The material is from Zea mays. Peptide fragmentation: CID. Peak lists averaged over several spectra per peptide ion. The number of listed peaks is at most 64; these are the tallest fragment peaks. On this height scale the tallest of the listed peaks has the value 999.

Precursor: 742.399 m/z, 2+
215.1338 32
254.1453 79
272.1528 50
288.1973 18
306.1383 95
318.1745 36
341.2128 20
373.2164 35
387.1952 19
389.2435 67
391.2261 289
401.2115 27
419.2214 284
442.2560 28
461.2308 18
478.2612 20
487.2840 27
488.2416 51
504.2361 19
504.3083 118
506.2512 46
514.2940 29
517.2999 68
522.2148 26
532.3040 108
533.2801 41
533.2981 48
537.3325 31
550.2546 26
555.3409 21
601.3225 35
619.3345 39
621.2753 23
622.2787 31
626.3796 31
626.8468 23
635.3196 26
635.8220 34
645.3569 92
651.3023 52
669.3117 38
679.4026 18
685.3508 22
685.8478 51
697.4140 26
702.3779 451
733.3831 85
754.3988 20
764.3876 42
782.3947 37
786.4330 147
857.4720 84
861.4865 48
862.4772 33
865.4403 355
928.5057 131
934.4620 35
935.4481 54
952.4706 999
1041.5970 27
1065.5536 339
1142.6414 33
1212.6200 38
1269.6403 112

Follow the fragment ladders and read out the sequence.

Neutral mass 1482.783 Da (precursor m/z 742.399, 2+).

y ladder (C-terminus first), start = water + proton (19.018):
y2 288.1973: +269.1795 = a gap (could be L/I + R, in either order)
y3 389.2435: +101.0462 = T
y4 517.2999: +128.0564 = Q
y5 645.3569: +128.0570 = Q
y6 702.3779: +57.0210 = G
y7 865.4403: +163.0624 = Y
y8 952.4706: +87.0303 = S
y9 1065.5536: +113.0830 = L/I
y10 1212.6200: +147.0664 = F
y11 1269.6403: +57.0203 = G
From the final y ion to the whole peptide (MH+): 214.15 = a gap (could be L/I + T, in either order)

b series, N-terminal residue first, counted from a proton (1.007):
b2 215.1338: +214.1265 = a gap (could be L/I + T, in either order)
b3 272.1528: +57.0190 = G
b4 419.2214: +147.0686 = F
b5 532.3040: +113.0826 = L/I
b6 619.3345: +87.0305 = S
b7 782.3947: +163.0602 = Y

Partial sequence: [214.1265 Da]GFLSYGQQT[269.1795 Da]. Each L may be isoleucine.

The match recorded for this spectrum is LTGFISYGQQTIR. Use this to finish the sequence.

214.1265: LT, 214.132 by calculation
269.1795: IR, 269.185 by calculation
Its calculated mass is 1482.783 Da, and the precursor gives 1482.783.

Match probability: 99%
Peak assignments: y2 +IR (288.1973); y3 +T (389.2435); y4 +Q (517.2999); y5 +Q (645.3569); y6 +G (702.3779); y7 +Y (865.4403); y8 +S (952.4706); y9 +I (1065.5536); y9++ (533.2801); y10 +F (1212.6200); y11 +G (1269.6403); y11++ (635.3196); y12++ +T (685.8478); b2 +LT (215.1338); b3 +G (272.1528); b4 +F (419.2214); b5 +I (532.3040); b6 +S (619.3345); b7 +Y (782.3947); y6-NH3 (685.3508); y8-H2O (934.4620); y8-NH3 (935.4481); b3-H2O (254.1453); b4-H2O (401.2115); b5-H2O (514.2940); b6-H2O (601.3225); b7-H2O (764.3876); a4 (391.2261); a5 (504.3083); a7 (754.3988); precursor-H2O++ (733.3831); int. TGF (306.1383); int. GFI (318.1745); b5 isotope (533.2981); y11++ isotope (635.8220)